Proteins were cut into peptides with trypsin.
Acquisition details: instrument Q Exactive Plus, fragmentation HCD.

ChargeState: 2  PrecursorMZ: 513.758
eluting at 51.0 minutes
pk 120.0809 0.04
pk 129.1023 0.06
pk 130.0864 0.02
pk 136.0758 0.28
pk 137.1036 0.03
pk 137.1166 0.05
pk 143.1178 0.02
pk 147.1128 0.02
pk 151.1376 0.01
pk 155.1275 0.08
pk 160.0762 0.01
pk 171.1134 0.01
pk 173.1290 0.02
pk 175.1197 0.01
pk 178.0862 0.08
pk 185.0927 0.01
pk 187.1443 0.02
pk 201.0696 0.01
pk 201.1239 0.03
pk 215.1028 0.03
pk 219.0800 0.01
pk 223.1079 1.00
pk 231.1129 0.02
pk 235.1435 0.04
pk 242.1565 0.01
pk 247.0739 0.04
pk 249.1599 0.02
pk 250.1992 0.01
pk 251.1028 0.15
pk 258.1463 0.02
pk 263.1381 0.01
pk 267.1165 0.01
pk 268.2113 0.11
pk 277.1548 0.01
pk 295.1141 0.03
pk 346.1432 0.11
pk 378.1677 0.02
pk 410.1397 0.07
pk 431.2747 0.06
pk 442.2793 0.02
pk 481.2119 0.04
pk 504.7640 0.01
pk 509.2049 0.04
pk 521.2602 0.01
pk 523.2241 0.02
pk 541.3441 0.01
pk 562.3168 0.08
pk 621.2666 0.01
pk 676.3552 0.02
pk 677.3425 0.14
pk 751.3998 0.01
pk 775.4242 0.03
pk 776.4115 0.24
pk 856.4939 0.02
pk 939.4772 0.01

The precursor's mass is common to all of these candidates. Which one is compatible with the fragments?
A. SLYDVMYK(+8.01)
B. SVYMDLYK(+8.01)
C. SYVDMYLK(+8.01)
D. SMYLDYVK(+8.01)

SYVDMYLK(+8.01), choice C. Matches (b and y ions) = 3 for A, 5 for B, 8 for C and 3 for D.

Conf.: 99%
Explained peaks:
| m/z | ion |
|---|---|
| 155.1275 | y1+ |
| 268.2113 | y2+ |
| 431.2747 | y3+ |
| 562.3168 | y4+ |
| 677.3425 | y5+ |
| 776.4115 | y6+ |
| 939.4772 | y7+ |
| 251.1028 | b2+ |
| 137.1166 | y1-H2O+ |
| 250.1992 | y2-H2O+ |
| 223.1079 | a2+ |
| 215.1028 | int VD |
| 219.0800 | int DM-CO |
| 235.1435 | int YV-CO |
| 247.0739 | int DM |
| 249.1599 | int YL-CO |
| 263.1381 | int YV |
| 267.1165 | int MY-CO |
| 277.1548 | int YL |
| 295.1141 | int MY |
| 346.1432 | int VDM |
| 378.1677 | int YVD |
| 410.1397 | int DMY |
| 509.2049 | int YVDM |
| 523.2241 | int DMYL |
| 136.0758 | immonium Y |